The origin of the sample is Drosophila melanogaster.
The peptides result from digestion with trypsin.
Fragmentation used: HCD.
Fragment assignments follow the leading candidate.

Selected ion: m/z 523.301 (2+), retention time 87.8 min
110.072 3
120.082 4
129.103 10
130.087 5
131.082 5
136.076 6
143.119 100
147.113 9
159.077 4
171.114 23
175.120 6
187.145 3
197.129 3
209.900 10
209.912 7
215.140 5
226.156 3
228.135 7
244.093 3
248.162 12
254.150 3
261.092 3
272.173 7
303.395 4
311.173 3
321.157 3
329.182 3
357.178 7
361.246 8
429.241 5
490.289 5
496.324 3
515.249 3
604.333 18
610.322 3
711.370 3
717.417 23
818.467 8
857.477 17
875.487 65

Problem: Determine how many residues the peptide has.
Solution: 10 residues long.

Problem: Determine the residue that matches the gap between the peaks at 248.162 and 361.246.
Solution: The spacing of 113.084 matches leucine or isoleucine (L/I), whose residue mass is 113.084.

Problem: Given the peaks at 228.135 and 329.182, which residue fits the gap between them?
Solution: Difference 101.047, in line with threonine (T) (residue mass 101.048).

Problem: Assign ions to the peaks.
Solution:
* 147.11 = y1
* 248.16 = y2
* 361.25 = y3
* 490.29 = y4
* 604.33 = y5
* 717.42 = y6
* 818.47 = y7
* 875.49 = y8
* 171.11 = b2
* 228.14 = b3
* 329.18 = b4
* 129.10 = y1-H2O
* 130.09 = y1-NH3
* 857.48 = y8-H2O
* 429.24 = y8-H2O++
* 311.17 = b4-H2O
* 143.12 = a2
* 131.08 = int(GT-CO)
* 159.08 = int(GT)
* 187.15 = int(TL-CO)
* 197.13 = int(TL-H2O)
* 215.14 = int(TL)
* 244.09 = int(NE)
* 357.18 = int(LNE)

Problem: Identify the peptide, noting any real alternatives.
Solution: GLGTLNELTK
Probability: 99%
Next best: nothing close

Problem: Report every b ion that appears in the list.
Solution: b2, b3 and b4.

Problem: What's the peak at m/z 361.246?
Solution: The ion at m/z 361.246 is y3, corresponding to the last 3 residues (LTK), charge 1+.